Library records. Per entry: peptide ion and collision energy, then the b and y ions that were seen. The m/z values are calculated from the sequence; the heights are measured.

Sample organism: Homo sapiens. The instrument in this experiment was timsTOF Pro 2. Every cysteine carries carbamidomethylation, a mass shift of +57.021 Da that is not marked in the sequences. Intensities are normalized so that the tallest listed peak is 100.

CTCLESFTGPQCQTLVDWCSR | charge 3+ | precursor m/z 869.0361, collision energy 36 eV
422.182 Th, 65 [y3]
535.200 Th, 31 [b4]
608.261 Th, 100 [y4]
664.243 Th, 94 [b5]
723.288 Th, 59 [y5]
751.275 Th, 65 [b6]
775.348 Th, 54 [y12++]
803.859 Th, 37 [y13++]
822.356 Th, 42 [y6]
898.343 Th, 43 [b7]
935.440 Th, 58 [y7]
971.433 Th, 31 [y16++]
1036.488 Th, 15 [y8]
1056.412 Th, 31 [b9]

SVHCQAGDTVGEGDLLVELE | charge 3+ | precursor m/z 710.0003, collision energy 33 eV
261.145 Th, 61 [y2]
324.167 Th, 52 [b3]
342.150 Th, 89 [b6++]
390.187 Th, 38 [y3]
428.174 Th, 96 [b8++]
478.698 Th, 70 [b9++]
484.197 Th, 48 [b4]
489.255 Th, 60 [y4]
528.232 Th, 75 [b10++]
556.743 Th, 91 [b11++]
612.256 Th, 34 [b5]
621.264 Th, 100 [b12++]
683.293 Th, 52 [b6]
707.289 Th, 12 [b14++]
715.424 Th, 51 [y6]
740.314 Th, 33 [b7]
763.831 Th, 52 [b15++]
820.373 Th, 51 [b16++]
855.341 Th, 60 [b8]
934.428 Th, 45 [b18++]
956.389 Th, 67 [b9]
1016.515 Th, 21 [y9]
1055.458 Th, 51 [b10]
1073.536 Th, 87 [y10]
1112.479 Th, 28 [b11]
1172.604 Th, 35 [y11]
1241.521 Th, 38 [b12]

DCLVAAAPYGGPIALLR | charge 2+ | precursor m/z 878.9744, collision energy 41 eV
488.217 Th, 100 [b4]
559.254 Th, 89 [b5]
701.329 Th, 48 [b7]
959.567 Th, 40 [y9]
1056.620 Th, 18 [y10]

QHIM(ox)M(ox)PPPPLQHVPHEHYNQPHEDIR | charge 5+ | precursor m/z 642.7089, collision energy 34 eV
526.244 Th, 100 [b4]
531.249 Th, 67 [b9++]
654.808 Th, 56 [y10++]
669.331 Th, 58 [y5]
673.280 Th, 70 [b5]
766.384 Th, 97 [y6]
787.858 Th, 55 [y12++]
836.385 Th, 74 [y13++]
954.448 Th, 53 [y15++]
1008.486 Th, 27 [y8]

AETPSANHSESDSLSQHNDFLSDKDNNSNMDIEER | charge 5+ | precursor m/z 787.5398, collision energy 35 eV
302.135 Th, 87 [b3]
433.204 Th, 79 [y3]
546.288 Th, 53 [y4]
556.236 Th, 37 [b11++]
661.315 Th, 49 [y5]
668.775 Th, 100 [y11++]
792.356 Th, 24 [y6]
906.399 Th, 25 [y7]
993.431 Th, 50 [y8]
1004.417 Th, 49 [b19++]
1021.442 Th, 26 [y17++]
1078.464 Th, 48 [y18++]
1107.474 Th, 46 [y9]
1221.516 Th, 28 [y10]
1254.538 Th, 57 [y21++]

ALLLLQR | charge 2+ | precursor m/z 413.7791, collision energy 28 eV
298.213 Th, 30 [b3]
303.178 Th, 26 [y2]
416.262 Th, 24 [y3]
529.346 Th, 58 [y4]
642.430 Th, 100 [y5]
755.514 Th, 25 [y6]

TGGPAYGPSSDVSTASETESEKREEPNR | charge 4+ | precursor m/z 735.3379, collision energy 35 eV
384.188 Th, 29 [b5]
515.257 Th, 49 [y4]
547.251 Th, 100 [b6]
604.273 Th, 83 [b7]
637.310 Th, 35 [y10++]
687.834 Th, 59 [y11++]
752.355 Th, 64 [y12++]
788.357 Th, 53 [b9]
795.871 Th, 65 [y13++]
831.390 Th, 85 [y14++]
881.914 Th, 46 [y15++]
925.430 Th, 89 [y16++]
928.496 Th, 32 [y7]
974.964 Th, 47 [y17++]
990.416 Th, 47 [b11]
1032.477 Th, 67 [y18++]
1075.993 Th, 51 [y19++]
1089.485 Th, 36 [b12]
1119.510 Th, 55 [y20++]
1176.517 Th, 35 [b13]

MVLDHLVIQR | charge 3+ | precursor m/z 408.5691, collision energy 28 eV
231.116 Th, 22 [b2]
303.178 Th, 10 [y2]
383.240 Th, 31 [y6++]
416.262 Th, 48 [y3]
440.754 Th, 47 [y7++]
459.227 Th, 11 [b4]
497.296 Th, 24 [y8++]
515.330 Th, 53 [y4]
546.830 Th, 12 [y9++]
628.414 Th, 100 [y5]
709.370 Th, 18 [b6]
765.473 Th, 21 [y6]
880.500 Th, 27 [y7]
993.584 Th, 7 [y8]